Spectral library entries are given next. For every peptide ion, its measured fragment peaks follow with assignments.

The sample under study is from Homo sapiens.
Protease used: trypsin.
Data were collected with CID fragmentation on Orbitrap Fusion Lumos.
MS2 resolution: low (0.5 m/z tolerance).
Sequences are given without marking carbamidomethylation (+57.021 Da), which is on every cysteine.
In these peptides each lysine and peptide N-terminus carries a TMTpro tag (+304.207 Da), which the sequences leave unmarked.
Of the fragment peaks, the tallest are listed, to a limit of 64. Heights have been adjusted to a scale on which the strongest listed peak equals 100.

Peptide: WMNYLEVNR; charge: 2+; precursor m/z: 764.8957
#1 388.29   14 y3
#2 451.33   25
#3 463.31   9 a1
#4 491.36   23 b1
#5 522.47   9
#6 539.39   7
#7 622.41   11 b2
#8 658.42   13
#9 700.48   7
#10 708.42   10 a3
#11 708.83   10
#12 723.64   11
#13 727.24   8
#14 728.93   10
#15 730.30   8
#16 731.66   10
#17 732.07   11
#18 732.96   41
#19 733.44   11
#20 736.57   11 b3
#21 737.47   16
#22 738.09   12
#23 738.70   16
#24 740.33   8
#25 741.23   14
#26 742.93   15
#27 743.66   9
#28 746.94   24
#29 747.31   15
#30 747.70   15
#31 749.15   7
#32 753.07   26
#33 753.56   7
#34 753.87   10
#35 755.95   32 precursor-H2O^2+
#36 756.41   24
#37 756.83   8
#38 780.83   8
#39 855.41   8
#40 871.48   9 a4
#41 899.55   18 b4
#42 907.61   17 y7
#43 921.51   11
#44 922.56   10
#45 961.76   8
#46 966.68   8
#47 1012.63   13 b5
#48 1038.58   35 y8
#49 1039.58   10 y8 isotope
#50 1141.69   29 b6
#51 1142.62   11 b6 isotope
#52 1240.77   11 b7
#53 1296.65   11
#54 1299.64   11
#55 1354.70   13 b8
#56 1367.73   42
#57 1368.76   100
#58 1369.71   53
#59 1370.68   35
#60 1371.79   28
#61 1372.72   15
#62 1373.75   23
#63 1374.77   42
#64 1375.77   12
Posterior probability: 99%

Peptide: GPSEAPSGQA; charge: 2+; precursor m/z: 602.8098
#1 218.21   2
#2 274.69   2
#3 300.10   8
#4 301.10   9
#5 362.22   3
#6 370.23   21
#7 370.94   2
#8 374.42   5
#9 374.84   3
#10 391.04   3
#11 392.06   5
#12 422.29   2
#13 441.21   5
#14 442.19   6 y5-NH3
#15 444.26   2
#16 451.20   3
#17 457.17   6
#18 458.13   2
#19 459.25   64 y5
#20 460.27   4 y5 isotope
#21 465.72   2
#22 485.36   6
#23 489.11   3
#24 494.29   2
#25 502.84   3
#26 504.66   2
#27 523.23   2
#28 524.83   3
#29 525.24   2
#30 530.33   12 y6
#31 539.20   2
#32 544.58   2
#33 545.63   3
#34 546.22   2
#35 549.33   7
#36 552.36   3
#37 553.86   2
#38 555.01   4
#39 557.53   2
#40 558.35   44
#41 558.80   2
#42 559.15   4
#43 569.91   2
#44 570.37   4
#45 580.28   2
#46 581.09   2
#47 584.89   6
#48 585.40   9
#49 585.99   3
#50 590.68   2
#51 593.85   29 precursor-H2O^2+
#52 594.41   11
#53 675.35   15 b4
#54 676.42   3 b4 isotope
#55 741.85   2
#56 745.49   3
#57 746.46   100 y8 or b5
#58 747.46   17
#59 748.44   10
#60 754.24   2
#61 843.42   4
#62 930.48   4 b7
#63 987.54   5 b8
#64 1044.46   2
Posterior probability: 99%

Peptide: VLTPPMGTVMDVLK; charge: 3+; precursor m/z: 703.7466
#1 404.39   5 b1
#2 451.45   86 y1
#3 452.38   15 y1 isotope
#4 517.00   5
#5 542.33   4
#6 563.53   4
#7 564.46   68 y2
#8 565.44   16 y2 isotope
#9 577.95   4
#10 591.91   17 b9-H2O^2+
#11 592.43   27
#12 593.06   4
#13 600.87   10
#14 601.21   10 b9^2+
#15 601.55   4
#16 615.57   4
#17 617.64   5
#18 618.52   14 b3
#19 619.06   4
#20 619.50   7
#21 651.06   5
#22 654.41   5
#23 664.25   4
#24 666.16   5
#25 666.57   7 b10^2+
#26 667.04   10
#27 672.31   5
#28 673.51   5
#29 676.11   4
#30 677.65   4
#31 678.22   4
#32 682.07   4
#33 685.82   7
#34 686.38   25
#35 687.66   4
#36 689.55   4
#37 692.42   8
#38 694.88   10
#39 695.34   15
#40 723.89   7
#41 724.41   19
#42 725.10   8
#43 746.76   4
#44 773.45   47 b12^2+
#45 774.09   100
#46 774.77   11
#47 775.13   5
#48 778.60   8 y4
#49 795.42   4
#50 829.38   9
#51 830.02   41 b13^2+
#52 830.54   56
#53 831.13   32
#54 885.57   4
#55 909.63   10 y5
#56 910.62   7 y5 isotope
#57 928.48   5
#58 929.63   5
#59 975.16   5
#60 975.78   5
#61 976.25   5
#62 976.76   7
#63 977.28   5
#64 1200.75   4 b9
Posterior probability: 99%

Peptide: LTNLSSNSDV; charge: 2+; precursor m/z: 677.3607
#1 320.17   5 y3
#2 404.20   5
#3 417.32   5
#4 418.32   15 b1
#5 434.23   6 y4
#6 451.40   12
#7 491.23   10
#8 503.25   3 y5-H2O
#9 504.20   4 y5-NH3
#10 508.83   8
#11 517.82   6
#12 519.40   7 b2
#13 521.24   19 y5
#14 553.34   4
#15 561.00   3
#16 561.48   69
#17 576.33   3
#18 580.41   4
#19 590.23   5 y6-H2O
#20 591.18   3
#21 599.39   2
#22 600.81   4
#23 601.35   3
#24 602.08   3
#25 602.99   2
#26 608.28   26 y6
#27 609.24   3 y6 isotope
#28 609.88   29
#29 610.49   31
#30 619.05   100
#31 633.44   9 b3
#32 638.97   2
#33 644.74   10
#34 645.11   6
#35 650.89   3
#36 651.30   3
#37 652.36   3
#38 659.36   25
#39 659.89   29
#40 660.43   7
#41 665.39   5
#42 665.85   2
#43 668.07   3
#44 668.43   63 precursor-H2O^2+
#45 669.02   60
#46 721.38   3 y7
#47 746.51   52 b4
#48 747.46   9 b4 isotope
#49 827.43   4
#50 833.58   37 b5
#51 834.56   8 b5 isotope
#52 835.47   4
#53 903.56   4 b6-NH3
#54 904.39   3
#55 920.58   18 b6
#56 921.61   5 b6 isotope
#57 936.46   10 y9
#58 1034.62   24 b7
#59 1035.62   4 b7 isotope
#60 1121.61   10 b8
#61 1193.65   3
#62 1194.72   3
#63 1195.73   3
#64 1236.71   3 b9
Posterior probability: 99%

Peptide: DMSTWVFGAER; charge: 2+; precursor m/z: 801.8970
#1 420.26   38 b1
#2 451.36   27
#3 548.45   10
#4 614.92   11
#5 615.47   9
#6 638.26   17 b3
#7 651.55   15
#8 678.37   20 y6
#9 698.82   9
#10 713.40   9
#11 732.43   30
#12 737.71   12
#13 739.50   15 b4
#14 744.28   10
#15 748.50   9
#16 749.01   10
#17 749.53   19
#18 762.38   14
#19 767.44   10
#20 770.19   15
#21 770.67   10
#22 778.03   10
#23 779.04   9
#24 781.09   18
#25 784.09   9
#26 785.54   16
#27 786.73   10
#28 789.41   12
#29 790.28   19
#30 792.93   33 precursor-H2O^2+
#31 793.68   15
#32 827.93   13
#33 828.39   11
#34 863.55   17
#35 864.01   10
#36 907.42   9 b5-H2O
#37 925.46   12 b5
#38 927.51   13
#39 927.96   17
#40 965.58   14 y8
#41 977.01   21
#42 977.63   14
#43 1011.56   16
#44 1015.94   9
#45 1016.65   11
#46 1024.54   40 b6
#47 1025.60   13 b6 isotope
#48 1035.90   10
#49 1052.59   17 y9
#50 1171.65   12 b7
#51 1172.59   9 b7 isotope
#52 1183.65   70 y10
#53 1184.66   36 y10 isotope
#54 1299.77   13 b9
#55 1373.69   11
#56 1428.74   26 b10
#57 1441.70   20
#58 1442.70   100
#59 1443.74   72
#60 1444.70   65
#61 1445.74   59
#62 1446.68   20
#63 1447.75   49
#64 1448.73   28
Posterior probability: 99%